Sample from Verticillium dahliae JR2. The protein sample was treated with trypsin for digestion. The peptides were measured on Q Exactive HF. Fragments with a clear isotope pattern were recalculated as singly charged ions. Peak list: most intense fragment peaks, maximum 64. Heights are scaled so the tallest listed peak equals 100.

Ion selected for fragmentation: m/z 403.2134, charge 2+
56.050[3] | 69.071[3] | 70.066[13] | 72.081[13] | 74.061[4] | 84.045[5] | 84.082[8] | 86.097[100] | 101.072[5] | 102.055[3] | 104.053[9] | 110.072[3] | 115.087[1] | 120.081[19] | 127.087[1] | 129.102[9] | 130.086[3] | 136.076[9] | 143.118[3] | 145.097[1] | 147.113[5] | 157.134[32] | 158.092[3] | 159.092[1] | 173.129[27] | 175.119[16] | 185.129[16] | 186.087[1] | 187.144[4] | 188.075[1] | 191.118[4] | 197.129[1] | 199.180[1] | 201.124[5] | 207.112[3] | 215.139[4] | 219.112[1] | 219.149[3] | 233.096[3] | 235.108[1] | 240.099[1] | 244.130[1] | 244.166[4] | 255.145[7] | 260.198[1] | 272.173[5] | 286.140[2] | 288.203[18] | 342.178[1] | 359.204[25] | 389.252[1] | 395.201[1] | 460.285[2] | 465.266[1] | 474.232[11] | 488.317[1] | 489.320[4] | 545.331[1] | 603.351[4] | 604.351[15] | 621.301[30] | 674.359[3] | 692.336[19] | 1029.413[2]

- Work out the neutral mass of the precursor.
  Computed: 804.412 Da. Method: (m/z − 1.00728) × 2.

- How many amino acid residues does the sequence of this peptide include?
  Peptide length = 7 residues.

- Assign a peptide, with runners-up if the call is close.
  IAFDSPR
Confidence: 0.99

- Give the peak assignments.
  70.066 imm. P; 86.097 imm. L/I; 120.081 imm. F; 157.134 a2; 158.092 y1-NH3; 175.119 y1; 185.129 b2; 191.118 int(AF-CO); 219.112 int(AF); 255.145 y2-NH3; 272.173 y2; 342.178 y3-NH3; 359.204 y3; 474.232 y4; 621.301 y5; 692.336 y6

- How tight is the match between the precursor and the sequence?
  Calculation gives m/z 403.2138, hence an error of -0.9 ppm.

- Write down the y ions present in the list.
  y1, y2, y3, y4, y5 and y6.